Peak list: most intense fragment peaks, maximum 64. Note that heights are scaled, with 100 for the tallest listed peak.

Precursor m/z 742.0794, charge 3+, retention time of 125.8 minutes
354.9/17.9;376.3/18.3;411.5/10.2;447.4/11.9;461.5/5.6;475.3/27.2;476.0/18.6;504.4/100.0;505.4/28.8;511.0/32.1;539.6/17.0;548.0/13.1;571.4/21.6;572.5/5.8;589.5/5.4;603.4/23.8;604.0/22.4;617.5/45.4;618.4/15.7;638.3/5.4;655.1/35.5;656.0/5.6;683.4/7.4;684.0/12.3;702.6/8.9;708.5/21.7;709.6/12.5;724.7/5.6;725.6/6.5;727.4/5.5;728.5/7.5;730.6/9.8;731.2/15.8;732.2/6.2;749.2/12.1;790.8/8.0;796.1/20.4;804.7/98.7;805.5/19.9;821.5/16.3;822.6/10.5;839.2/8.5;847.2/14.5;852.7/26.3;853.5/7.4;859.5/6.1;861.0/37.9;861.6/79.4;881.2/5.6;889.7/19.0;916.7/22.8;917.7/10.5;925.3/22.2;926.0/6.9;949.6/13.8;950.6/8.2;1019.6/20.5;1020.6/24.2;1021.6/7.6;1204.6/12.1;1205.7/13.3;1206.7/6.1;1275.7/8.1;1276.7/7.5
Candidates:
1. [+229.1629]-EIVHIQAGQCGNQIGAK[+229.1629]: 70%
2. [+229.1629]-EIVHLQAGQCGNQIGAK[+229.1629]: 25%
I/L variants: identical fragment masses.
Precursor neutral mass: 2223.216 Da
Identified fragments (best match): 354.9: b(4)^2+, 376.3: y(1), 411.5: b(5)^2+, 447.4: y(2), 475.3: b(6)^2+, 504.4: y(3), 505.4: y(3) isotope, 511.0: b(7)^2+, 539.6: b(8)^2+, 571.4: b(3), 572.5: b(3) isotope, 617.5: y(4), 618.4: y(4) isotope, 638.3: y(11)^2+, 655.1: b(10)^2+, 683.4: b(11)^2+, 702.6: y(12)^2+, 708.5: b(4), 709.6: b(4) isotope, 727.4: y(5)-H2O, 728.5: y(5)-NH3, 804.7: b(13)^2+, 821.5: b(5), 822.6: b(5) isotope, 859.5: y(6), 861.0: b(14)^2+, 889.7: b(15)^2+, 916.7: y(7), 917.7: y(7) isotope, 925.3: b(16)^2+ or y(16)-NH3^2+, 949.6: b(6), 950.6: b(6) isotope, 1019.6: y(8), 1020.6: b(7), 1021.6: b(7) isotope, 1204.6: y(10), 1205.7: b(9), 1206.7: b(9) isotope, 1275.7: y(11), 1276.7: y(11) isotope

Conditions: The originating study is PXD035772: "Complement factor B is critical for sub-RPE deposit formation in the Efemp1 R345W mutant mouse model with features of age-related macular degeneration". Sampled organism(s): Mus musculus. The protein sample was treated with trypsin for digestion. Note that the data were acquired on Orbitrap Fusion Lumos with CID fragmentation. Fragment masses are of low resolution, good to about 0.5 m/z.